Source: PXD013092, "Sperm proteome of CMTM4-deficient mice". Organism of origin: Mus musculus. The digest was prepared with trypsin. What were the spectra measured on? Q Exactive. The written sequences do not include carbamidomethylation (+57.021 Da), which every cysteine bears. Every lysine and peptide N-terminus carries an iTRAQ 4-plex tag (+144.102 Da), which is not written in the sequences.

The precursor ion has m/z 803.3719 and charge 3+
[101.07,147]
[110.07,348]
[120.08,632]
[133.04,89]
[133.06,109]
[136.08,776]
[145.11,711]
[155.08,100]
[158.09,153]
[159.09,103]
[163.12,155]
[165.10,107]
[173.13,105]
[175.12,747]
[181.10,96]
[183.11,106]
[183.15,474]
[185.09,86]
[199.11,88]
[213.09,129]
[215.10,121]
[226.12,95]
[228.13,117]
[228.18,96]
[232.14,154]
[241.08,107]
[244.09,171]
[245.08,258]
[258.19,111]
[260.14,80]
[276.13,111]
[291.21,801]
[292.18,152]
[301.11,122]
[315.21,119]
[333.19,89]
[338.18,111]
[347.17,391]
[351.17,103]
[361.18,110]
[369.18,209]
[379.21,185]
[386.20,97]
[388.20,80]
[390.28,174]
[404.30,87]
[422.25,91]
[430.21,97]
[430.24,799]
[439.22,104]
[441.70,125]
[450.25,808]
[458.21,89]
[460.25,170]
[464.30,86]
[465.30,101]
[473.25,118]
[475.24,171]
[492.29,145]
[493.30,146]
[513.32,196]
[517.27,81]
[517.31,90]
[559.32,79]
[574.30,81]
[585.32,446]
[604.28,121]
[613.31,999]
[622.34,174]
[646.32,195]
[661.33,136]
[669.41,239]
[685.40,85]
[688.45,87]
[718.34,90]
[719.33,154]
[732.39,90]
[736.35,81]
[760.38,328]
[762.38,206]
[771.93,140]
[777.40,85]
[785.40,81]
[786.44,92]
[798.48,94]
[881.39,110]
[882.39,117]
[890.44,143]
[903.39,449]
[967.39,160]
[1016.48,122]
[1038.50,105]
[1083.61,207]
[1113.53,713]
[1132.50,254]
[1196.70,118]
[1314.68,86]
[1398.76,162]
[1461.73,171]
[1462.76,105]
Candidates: {"FSAYFQEDVPISM[Oxidation]EEHYR": 0.99}
Matched intensity: 44%
Backbone bonds with an ion: 11 of 17
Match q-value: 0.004
Neutral mass: 2407.094 Da
Stretches of unproven order: Q6-D8, V9-I11, S12-E14
Assigned peaks:
101.07 Q immonium
110.07 H immonium
120.08 F immonium
136.08 Y immonium
145.11 cleaved tag
158.09 y1-NH3
175.12 y1
292.18 b1
338.18 y2
379.21 b2
422.25 a3
450.25 b3
458.21 y3-NH3
475.24 y3
585.32 a4
604.28 y4
613.31 b4
732.39 a5
760.38 b5
903.39 y7-CH4SO
967.39 y7
1016.48 y8-CH4SO
1113.53 y9-CH4SO
1132.50 b8